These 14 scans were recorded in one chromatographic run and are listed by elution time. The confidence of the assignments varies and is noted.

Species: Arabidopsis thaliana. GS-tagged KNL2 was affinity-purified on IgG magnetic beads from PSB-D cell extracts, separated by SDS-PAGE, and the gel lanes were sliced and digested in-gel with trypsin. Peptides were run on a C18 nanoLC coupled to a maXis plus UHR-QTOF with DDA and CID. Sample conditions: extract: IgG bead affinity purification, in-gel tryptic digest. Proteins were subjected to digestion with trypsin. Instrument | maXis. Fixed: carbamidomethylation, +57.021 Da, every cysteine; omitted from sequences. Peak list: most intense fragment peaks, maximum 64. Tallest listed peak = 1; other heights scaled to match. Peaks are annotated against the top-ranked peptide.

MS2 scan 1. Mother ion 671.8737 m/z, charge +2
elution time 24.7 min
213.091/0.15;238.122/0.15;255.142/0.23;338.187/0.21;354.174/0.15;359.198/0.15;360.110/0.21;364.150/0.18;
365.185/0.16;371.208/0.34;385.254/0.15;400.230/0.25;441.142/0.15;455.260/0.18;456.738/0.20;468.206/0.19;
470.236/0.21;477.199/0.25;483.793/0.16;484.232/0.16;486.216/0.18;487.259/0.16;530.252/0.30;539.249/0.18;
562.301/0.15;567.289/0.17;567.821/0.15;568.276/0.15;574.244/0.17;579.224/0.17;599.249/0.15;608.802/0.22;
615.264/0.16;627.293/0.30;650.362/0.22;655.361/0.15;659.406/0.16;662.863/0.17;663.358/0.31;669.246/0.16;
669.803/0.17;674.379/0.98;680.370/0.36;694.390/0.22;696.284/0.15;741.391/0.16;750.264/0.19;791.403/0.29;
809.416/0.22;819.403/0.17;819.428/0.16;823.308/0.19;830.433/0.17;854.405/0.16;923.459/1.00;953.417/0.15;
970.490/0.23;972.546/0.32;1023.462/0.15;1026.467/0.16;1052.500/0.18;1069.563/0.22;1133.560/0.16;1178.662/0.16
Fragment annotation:
972.546,y9
371.208,b3 +RVD
970.490,b9
1069.563,b10 +V
354.174,b3-17
567.289,b5-17
662.863,p-18^2
663.358,p-17^2
Rank 1: RVDVNTEVGVVR - 90%
Elemental formula: C56H99N19O19
Mass error: -2.7 ppm
Measured neutral mass: 1341.733 Da

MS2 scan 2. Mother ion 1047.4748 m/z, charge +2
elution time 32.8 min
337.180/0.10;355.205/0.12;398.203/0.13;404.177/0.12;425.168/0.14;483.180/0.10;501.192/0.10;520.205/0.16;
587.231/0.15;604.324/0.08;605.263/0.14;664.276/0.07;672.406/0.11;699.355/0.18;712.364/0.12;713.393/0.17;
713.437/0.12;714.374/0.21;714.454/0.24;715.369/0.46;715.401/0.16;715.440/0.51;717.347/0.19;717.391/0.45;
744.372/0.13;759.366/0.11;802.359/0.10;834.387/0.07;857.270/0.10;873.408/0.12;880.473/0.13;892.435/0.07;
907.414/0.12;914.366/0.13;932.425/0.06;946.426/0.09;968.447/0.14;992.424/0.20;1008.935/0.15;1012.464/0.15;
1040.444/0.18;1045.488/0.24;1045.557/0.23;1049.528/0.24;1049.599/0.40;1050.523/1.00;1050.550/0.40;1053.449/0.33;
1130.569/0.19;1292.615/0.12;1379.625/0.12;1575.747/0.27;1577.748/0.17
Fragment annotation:
604.324,y5
1292.615,y12
1379.625,y13 +S
1575.747,y15 +PV
802.359,b8
873.408,y17-18^2
501.192,b5-18
Rank 1: SENTSPVSGNDSDLSQLSEK - 60%; else something unlisted - 40%
Measured neutral mass: 2092.935 Da

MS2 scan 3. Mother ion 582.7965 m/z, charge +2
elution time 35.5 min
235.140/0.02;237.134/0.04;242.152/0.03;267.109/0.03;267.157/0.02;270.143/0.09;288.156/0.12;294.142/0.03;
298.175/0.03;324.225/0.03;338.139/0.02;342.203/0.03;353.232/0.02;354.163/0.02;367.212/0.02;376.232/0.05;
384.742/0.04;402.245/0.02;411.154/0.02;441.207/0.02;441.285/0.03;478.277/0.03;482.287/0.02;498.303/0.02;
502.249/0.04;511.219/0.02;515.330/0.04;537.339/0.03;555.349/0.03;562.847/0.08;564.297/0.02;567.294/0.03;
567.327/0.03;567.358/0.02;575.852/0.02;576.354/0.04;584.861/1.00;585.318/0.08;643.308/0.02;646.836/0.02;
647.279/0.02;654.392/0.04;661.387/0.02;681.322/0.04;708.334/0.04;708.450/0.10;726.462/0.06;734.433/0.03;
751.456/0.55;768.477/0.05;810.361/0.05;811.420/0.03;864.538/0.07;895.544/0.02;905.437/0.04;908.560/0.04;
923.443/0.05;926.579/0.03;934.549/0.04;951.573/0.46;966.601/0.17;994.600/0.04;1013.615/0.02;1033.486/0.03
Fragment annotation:
681.322,y5
810.361,y6 +E
923.443,y7 +L
242.152,b2 +LQ
585.318,b5 +LET
905.437,y7-18
1033.486,y8-18
Rank 1: LQLETEEFR - 90%
Elemental formula: C51H81N13O18
Mass error: -3.3 ppm
Measured neutral mass: 1163.578 Da

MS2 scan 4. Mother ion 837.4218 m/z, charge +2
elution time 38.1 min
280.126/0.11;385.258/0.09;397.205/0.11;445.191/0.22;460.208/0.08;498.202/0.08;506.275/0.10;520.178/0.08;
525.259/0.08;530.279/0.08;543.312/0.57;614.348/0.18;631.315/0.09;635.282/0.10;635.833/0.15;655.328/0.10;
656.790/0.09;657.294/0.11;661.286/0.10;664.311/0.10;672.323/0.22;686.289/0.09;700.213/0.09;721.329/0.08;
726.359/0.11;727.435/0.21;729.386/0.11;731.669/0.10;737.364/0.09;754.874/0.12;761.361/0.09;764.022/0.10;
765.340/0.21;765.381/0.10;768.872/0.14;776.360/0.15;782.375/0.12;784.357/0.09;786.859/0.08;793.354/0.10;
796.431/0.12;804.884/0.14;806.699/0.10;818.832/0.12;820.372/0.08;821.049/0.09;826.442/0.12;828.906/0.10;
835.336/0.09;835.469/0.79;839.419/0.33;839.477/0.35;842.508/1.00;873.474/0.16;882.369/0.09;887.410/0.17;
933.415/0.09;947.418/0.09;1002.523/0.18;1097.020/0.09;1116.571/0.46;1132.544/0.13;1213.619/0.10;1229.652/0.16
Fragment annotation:
543.312,y5
614.348,y6 +A
727.435,y7 +L
1002.523,y9 +QM[Oxidation]
1116.571,y10 +N
1229.652,y11 +I
445.191,b4
672.323,b6 +IN
947.418,b8 +QM[Oxidation]
782.375,b7-18
828.906,p-17^2
397.205,PLAD internal
Rank 1: VSEEINQM[Oxidation]LAPLADK - 90%
Elemental formula: C71H120N18O26S
Mass error: -3.1 ppm
Measured neutral mass: 1672.829 Da

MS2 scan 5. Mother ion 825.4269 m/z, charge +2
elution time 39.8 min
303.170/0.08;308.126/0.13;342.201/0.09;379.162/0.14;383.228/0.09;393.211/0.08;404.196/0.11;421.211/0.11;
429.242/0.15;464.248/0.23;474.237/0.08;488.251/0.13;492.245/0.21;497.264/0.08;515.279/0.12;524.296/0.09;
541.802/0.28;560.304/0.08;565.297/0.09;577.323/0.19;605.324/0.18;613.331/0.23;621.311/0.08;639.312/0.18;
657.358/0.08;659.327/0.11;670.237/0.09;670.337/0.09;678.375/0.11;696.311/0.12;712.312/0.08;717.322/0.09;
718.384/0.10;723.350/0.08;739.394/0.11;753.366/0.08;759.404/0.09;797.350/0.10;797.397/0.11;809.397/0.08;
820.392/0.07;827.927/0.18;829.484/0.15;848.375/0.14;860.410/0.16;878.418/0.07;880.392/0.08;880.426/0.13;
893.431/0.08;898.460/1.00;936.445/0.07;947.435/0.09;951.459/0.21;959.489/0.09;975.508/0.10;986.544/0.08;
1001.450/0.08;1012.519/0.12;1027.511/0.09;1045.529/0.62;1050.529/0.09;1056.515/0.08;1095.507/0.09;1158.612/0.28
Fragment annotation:
429.242,y4
613.331,y6 +PS
898.460,y9 +PST
1045.529,y10 +F
1158.612,y11 +I
492.245,b5
605.324,b6 +I
1027.511,y10-18
474.237,b5-18
464.248,a5
308.126,SGY internal
379.162,ASGY internal
Rank 1: IASGYIFPSTPSPNAK - 90%
Elemental formula: C76H116N18O23
Mass error: -4.1 ppm
Measured neutral mass: 1648.839 Da

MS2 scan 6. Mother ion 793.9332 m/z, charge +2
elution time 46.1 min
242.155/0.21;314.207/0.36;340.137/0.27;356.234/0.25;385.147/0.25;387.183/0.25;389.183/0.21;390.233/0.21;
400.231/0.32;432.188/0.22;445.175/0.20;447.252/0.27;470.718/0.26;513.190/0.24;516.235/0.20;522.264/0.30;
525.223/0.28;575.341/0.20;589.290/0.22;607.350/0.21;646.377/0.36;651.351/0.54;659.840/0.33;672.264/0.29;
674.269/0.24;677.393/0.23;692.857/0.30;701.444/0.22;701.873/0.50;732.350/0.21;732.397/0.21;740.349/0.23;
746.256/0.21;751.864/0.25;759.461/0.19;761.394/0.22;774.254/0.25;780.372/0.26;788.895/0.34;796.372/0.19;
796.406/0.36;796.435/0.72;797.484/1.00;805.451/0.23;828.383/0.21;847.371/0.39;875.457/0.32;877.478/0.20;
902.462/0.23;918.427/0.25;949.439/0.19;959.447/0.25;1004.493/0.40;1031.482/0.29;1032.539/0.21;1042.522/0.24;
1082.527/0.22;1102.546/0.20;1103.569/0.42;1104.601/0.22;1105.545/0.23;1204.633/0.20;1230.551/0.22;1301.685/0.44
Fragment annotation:
575.341,y5
646.377,y6 +A
759.461,y7 +L
1204.633,y11
1301.685,y12 +P
651.351,y12^2
701.873,y13^2 +T
1082.527,b11-17
Rank 1: ALTPTSEQLASLDLK - 90%
Elemental formula: C69H119N17O25
Mass error: -2.8 ppm
Measured neutral mass: 1585.852 Da

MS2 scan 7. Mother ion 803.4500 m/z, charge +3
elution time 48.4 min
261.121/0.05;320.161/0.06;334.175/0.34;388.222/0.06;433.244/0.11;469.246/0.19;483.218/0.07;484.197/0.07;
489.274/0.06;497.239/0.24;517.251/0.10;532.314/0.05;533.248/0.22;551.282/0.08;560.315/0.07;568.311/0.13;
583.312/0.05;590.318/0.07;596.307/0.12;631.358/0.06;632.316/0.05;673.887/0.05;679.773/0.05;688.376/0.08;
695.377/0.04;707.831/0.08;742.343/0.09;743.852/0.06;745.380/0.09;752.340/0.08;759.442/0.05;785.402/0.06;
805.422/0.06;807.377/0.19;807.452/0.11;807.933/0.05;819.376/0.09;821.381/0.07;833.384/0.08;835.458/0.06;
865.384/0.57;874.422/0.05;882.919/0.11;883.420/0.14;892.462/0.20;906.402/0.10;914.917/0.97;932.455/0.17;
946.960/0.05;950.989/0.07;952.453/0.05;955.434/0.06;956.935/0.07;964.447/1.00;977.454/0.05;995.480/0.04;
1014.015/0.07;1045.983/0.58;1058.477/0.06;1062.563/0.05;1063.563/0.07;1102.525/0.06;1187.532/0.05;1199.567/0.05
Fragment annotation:
489.274,y5
560.315,y6 +A
631.358,y7 +A
688.376,y8 +G
835.458,y9 +F
892.462,y10 +G
1062.563,y12 +GL
673.887,b14^2
807.452,b8-17
1063.563,y12 M+1
Rank 1: VVSTRPSPPLGVGVGLGFGAASVAGR - 90%
Elemental formula: C107H178N32O31
Mass error: -2.2 ppm
Measured neutral mass: 2407.328 Da

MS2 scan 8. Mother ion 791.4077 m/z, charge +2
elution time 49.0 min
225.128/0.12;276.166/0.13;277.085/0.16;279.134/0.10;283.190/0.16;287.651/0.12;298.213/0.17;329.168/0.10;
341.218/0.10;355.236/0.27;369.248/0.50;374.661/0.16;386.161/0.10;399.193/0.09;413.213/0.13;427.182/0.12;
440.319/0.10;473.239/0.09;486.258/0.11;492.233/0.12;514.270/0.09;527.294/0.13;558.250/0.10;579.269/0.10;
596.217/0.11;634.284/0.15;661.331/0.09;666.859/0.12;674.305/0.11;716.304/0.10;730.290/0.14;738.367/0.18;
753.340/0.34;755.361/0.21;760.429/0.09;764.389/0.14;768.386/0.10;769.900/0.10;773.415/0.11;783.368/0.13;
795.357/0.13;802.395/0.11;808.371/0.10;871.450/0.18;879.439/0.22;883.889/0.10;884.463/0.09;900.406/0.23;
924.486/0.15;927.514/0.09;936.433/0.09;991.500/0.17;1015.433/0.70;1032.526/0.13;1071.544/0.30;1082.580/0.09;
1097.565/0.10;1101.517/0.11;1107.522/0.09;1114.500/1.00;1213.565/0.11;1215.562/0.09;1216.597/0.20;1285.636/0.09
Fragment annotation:
276.166,y2 +TR
579.269,y5 +TSD
753.340,y7 +SS
900.406,y8 +F
1015.433,y9 +D
1114.500,y10 +V
1213.565,y11 +V
298.213,b3 +AIL
369.248,b4 +A
634.284,y12-17^2
Rank 1: AILAVVDFSSTSDTR - 99%
Elemental formula: C68H112N18O25
Mass error: -2.4 ppm
Measured neutral mass: 1580.801 Da

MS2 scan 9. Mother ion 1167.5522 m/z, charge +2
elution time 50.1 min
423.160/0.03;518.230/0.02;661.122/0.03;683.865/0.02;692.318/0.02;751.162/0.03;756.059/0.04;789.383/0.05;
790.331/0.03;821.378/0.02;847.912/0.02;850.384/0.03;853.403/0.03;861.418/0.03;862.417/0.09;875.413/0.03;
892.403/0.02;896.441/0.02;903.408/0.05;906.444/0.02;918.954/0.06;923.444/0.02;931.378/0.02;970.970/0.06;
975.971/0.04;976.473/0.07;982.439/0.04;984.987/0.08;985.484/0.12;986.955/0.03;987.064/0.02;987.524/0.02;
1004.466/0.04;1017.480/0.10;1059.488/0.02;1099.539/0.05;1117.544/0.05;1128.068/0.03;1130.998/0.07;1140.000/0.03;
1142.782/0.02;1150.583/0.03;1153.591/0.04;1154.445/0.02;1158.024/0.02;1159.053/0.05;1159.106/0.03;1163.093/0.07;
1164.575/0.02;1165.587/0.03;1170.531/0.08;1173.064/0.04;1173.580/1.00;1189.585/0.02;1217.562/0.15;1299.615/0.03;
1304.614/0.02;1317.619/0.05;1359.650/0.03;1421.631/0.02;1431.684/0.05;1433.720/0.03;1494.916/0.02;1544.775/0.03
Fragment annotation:
692.318,y6
1017.480,y9 +PEV
1217.562,y11 +AE
1431.684,y13 +TI
1544.775,y14 +I
790.331,b7
903.408,b8 +I
1004.466,b9 +T
1117.544,b10 +I
1317.619,b12 +AE
1099.539,b10-18
1299.615,b12-18
875.413,a8
Rank 1: SSM[Oxidation]EPEIITIAEPEVEESATR - 90%
Elemental formula: C97H160N24O40S
Mass error: -2.0 ppm
Measured neutral mass: 2333.090 Da

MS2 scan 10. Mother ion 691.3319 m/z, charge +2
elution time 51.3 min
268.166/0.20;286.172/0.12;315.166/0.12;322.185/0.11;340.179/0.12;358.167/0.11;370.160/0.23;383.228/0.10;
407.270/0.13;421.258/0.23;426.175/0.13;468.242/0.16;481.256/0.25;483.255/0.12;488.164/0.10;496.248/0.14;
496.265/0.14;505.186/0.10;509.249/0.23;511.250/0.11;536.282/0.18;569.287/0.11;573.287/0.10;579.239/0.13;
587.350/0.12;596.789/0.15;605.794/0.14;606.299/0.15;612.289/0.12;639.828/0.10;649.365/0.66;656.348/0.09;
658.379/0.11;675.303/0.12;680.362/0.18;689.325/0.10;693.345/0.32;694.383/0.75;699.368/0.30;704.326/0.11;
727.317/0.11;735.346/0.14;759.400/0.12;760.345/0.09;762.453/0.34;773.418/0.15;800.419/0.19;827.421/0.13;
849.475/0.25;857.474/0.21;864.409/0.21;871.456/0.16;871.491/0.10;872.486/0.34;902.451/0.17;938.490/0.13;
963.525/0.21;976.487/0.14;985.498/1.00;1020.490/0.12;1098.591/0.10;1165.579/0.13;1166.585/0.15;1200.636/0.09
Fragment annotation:
322.185,y2 +FR
421.258,y3 +V
536.282,y4 +D
649.365,y5 +I
762.453,y6 +L
849.475,y7 +S
963.525,y8 +N
1165.579,y10 +SD
1166.585,y10 M+1
Rank 1: TDSDNSLIDVFR - 99%
Elemental formula: C58H92N16O23
Mass error: -2.1 ppm
Measured neutral mass: 1380.649 Da

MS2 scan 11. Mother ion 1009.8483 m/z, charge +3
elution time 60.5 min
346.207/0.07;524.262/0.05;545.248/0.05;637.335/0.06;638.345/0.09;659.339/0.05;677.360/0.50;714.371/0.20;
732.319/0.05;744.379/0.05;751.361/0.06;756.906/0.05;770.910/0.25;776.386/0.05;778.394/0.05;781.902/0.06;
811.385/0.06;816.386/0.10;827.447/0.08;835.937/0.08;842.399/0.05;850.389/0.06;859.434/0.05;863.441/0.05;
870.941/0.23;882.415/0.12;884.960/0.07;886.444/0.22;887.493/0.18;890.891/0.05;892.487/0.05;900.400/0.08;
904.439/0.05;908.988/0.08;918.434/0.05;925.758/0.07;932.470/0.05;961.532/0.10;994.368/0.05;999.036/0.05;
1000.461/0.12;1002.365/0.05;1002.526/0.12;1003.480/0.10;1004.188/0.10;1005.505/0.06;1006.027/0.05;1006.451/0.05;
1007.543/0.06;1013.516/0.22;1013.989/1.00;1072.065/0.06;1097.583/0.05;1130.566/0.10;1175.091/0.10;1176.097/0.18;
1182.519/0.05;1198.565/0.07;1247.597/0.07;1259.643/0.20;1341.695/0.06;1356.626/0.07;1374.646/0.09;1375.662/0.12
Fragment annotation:
346.207,y3 +AQK
677.360,y6 +PAY
887.493,y8 +PI
1002.526,y9 +D
1374.646,y12 +QDE
744.379,y13^2 +I
884.960,y16^2 +PAL
886.444,b8
1259.643,b11 +PLY
714.371,b13^2 +PA
770.910,b14^2 +L
827.447,b15^2 +I
1013.516,b18^2 +QDE
1176.097,b21^2 +DPI
1341.695,b24^2 +PAY
1356.626,y12-18
1004.188,p-17^3
638.345,PALIQD internal
Rank 1: SISNSHFLPLYPALIQDEDPIPAYAQK - 90%
Elemental formula: C140H211N33O42
Mass error: -5.2 ppm
Measured neutral mass: 3026.523 Da

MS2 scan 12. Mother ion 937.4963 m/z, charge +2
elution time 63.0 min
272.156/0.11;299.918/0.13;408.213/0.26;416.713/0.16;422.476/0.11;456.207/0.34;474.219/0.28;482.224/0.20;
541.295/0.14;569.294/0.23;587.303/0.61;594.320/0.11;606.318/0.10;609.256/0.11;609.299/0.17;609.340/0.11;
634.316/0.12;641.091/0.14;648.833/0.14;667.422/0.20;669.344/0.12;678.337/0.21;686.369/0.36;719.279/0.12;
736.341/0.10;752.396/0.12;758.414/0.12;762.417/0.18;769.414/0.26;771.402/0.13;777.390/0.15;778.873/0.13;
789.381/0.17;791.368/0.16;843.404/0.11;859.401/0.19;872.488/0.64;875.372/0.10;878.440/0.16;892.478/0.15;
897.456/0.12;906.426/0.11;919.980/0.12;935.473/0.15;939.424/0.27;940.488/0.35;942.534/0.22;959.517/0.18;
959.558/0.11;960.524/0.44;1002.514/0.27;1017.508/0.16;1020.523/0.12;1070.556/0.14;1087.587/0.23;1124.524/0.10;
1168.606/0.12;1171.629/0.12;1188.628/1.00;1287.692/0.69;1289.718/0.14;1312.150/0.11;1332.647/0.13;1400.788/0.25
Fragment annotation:
872.488,y8
959.517,y9 +S
1087.587,y10 +Q
1188.628,y11 +T
1287.692,y12 +V
1400.788,y13 +I
474.219,b5
587.303,b6 +I
686.369,b7 +V
1002.514,b10 +TQS
758.414,y7-17
1070.556,y10-17
771.402,y15-17^2
456.207,b5-18
569.294,b6-18
769.414,b8-18
897.456,b9-18
Rank 1: DTVSAIVTQSPGIMDLVK - 90%
Elemental formula: C81H140N20O28S
Mass error: -4.6 ppm
Measured neutral mass: 1872.978 Da

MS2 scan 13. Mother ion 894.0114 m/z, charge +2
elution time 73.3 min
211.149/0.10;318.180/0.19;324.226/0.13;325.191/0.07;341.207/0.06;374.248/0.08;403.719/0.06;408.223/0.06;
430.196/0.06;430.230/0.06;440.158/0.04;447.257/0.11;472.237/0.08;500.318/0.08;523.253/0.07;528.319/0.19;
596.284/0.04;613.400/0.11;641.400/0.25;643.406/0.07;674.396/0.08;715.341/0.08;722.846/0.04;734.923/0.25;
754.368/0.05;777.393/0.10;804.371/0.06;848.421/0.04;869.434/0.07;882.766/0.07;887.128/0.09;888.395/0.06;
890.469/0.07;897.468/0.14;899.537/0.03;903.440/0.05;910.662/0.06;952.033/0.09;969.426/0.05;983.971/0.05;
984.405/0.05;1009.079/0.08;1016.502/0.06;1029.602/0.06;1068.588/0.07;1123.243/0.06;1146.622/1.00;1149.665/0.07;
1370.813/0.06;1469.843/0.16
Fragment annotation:
1146.622,y10
1469.843,y13 +PLL
318.180,b3 +GFL
528.319,b5 +PL
641.400,b6 +L
500.318,a5
613.400,a6
324.226,LPL internal
Rank 1: GFLPLLPAQTILNFSR - 90%
Elemental formula: C85H135N21O21
Mass error: -3.3 ppm
Measured neutral mass: 1786.008 Da

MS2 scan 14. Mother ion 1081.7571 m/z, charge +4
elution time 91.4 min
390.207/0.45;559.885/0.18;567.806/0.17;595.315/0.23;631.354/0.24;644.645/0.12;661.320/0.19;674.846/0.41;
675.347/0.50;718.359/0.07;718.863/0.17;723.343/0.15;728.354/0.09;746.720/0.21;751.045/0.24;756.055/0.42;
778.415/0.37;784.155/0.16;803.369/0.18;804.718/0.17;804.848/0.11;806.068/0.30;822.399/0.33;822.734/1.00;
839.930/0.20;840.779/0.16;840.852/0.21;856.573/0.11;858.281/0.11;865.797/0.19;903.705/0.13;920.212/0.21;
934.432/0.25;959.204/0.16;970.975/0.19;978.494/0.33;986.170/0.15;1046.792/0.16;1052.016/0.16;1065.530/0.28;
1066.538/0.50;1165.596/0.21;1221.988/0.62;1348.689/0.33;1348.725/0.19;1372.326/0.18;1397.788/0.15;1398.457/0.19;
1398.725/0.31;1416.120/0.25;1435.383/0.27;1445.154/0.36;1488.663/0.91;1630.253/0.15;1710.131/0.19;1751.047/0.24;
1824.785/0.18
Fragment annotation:
390.207,y4
631.354,y6 +QL
778.415,y7 +F
978.494,y9 +AE
1065.530,y10 +S
1348.689,y13 +PSV
674.846,y13^2
718.359,y14^2 +S
1445.154,b26^2
1488.663,b27^2 +S
1630.253,b30^2 +PSV
675.347,y13^2 M+1
Rank 1: HLLHAEEGTWLNIDGFHMGIGGDDSWSPSVSAEFQLSAGR - 60%; else something unlisted - 40%
Measured neutral mass: 4322.999 Da